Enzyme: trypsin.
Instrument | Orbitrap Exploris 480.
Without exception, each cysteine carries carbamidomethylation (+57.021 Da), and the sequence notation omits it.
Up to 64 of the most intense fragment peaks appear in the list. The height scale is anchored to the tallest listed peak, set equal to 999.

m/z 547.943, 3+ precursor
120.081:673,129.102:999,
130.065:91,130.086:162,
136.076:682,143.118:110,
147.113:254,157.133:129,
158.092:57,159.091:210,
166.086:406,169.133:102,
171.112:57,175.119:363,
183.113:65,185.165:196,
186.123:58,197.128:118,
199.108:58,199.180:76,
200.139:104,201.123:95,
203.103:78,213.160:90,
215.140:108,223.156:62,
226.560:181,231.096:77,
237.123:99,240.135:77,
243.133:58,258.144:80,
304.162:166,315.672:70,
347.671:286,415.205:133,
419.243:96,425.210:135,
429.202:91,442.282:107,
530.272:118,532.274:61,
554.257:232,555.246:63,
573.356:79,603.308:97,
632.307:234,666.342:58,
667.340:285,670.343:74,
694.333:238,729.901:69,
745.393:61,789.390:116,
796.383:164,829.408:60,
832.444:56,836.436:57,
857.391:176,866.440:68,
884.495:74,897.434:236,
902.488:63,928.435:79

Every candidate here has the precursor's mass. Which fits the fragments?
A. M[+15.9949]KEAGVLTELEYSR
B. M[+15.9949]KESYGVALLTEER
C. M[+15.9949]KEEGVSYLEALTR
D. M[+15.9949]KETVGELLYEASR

Which one? A, M[+15.9949]KEAGVLTELEYSR. For the b and y ions, the match counts are 8 for A, 2 for B, 1 for C and 1 for D.

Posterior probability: 0.99
Labelled peaks: Imm-Y = 136.08; y1 = 175.12; y5 = 667.34; y7 = 897.43; b6 = 632.31; y4 = 554.26; y6 = 796.38; y3 = 425.21; b7 = 745.39; b8-NH3 = 829.41; y1-NH3 = 158.09